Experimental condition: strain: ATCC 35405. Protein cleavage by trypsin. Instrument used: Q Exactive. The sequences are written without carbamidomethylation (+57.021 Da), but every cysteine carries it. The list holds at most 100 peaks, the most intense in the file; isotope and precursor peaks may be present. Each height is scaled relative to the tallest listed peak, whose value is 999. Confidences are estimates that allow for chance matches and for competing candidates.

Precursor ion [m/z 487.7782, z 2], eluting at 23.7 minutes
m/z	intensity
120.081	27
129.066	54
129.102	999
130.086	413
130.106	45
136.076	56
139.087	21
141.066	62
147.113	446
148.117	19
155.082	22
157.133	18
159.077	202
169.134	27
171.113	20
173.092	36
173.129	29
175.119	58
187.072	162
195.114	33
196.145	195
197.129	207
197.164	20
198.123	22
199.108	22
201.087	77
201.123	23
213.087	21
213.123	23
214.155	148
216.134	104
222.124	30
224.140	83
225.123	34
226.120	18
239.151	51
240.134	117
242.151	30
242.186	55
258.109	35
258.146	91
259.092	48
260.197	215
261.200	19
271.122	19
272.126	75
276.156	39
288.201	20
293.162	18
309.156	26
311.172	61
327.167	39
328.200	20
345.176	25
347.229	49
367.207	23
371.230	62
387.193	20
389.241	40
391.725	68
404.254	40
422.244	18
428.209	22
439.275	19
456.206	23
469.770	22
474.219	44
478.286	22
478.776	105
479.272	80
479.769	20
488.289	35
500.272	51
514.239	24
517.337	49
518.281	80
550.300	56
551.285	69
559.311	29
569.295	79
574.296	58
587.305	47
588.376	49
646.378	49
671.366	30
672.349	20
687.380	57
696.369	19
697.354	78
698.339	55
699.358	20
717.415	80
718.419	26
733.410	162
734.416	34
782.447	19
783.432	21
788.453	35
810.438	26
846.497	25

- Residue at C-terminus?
  Lysine [K].

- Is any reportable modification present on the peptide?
  Negative.

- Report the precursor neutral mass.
  The neutral mass is 973.542 Da, from (m/z − 1.00728) × 2.

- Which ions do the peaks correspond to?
  y1 147.11 | y2 260.20 | y3 389.24 | y4 518.28 | y5 646.38 | y6 733.41 | y6++ 367.21 | y7 846.50 | b2 242.15 | y1-H2O 129.10 | y1-NH3 130.09 | y2-H2O 242.19 | y3-H2O 371.23 | y4-H2O 500.27 | b2-H2O 224.14 | b2-NH3 225.12 | b3-H2O 311.17 | b5-NH3 569.30 | b6-H2O 697.35 | b6-NH3 698.34 | b7-H2O 810.44 | a2 214.16 | prec-H2O++ 478.78 | internal SKE-H2O 327.17 | internal SKE 345.18 | internal SKEE 474.22 | y1-H2O isotope 130.11 | y1 isotope 148.12 | y2 isotope 261.20 | y6 isotope 734.42

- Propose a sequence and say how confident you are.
  QLSKEELK
Conf.: secure
Other contenders: none
Likely co-fragmented peptide: DAAEALKEK (2+), giving b2 187.07 | b3 258.11 | y2 276.16 | y3 404.25 | y4 517.34 | y5 588.38 | y6 717.42 | y7 788.45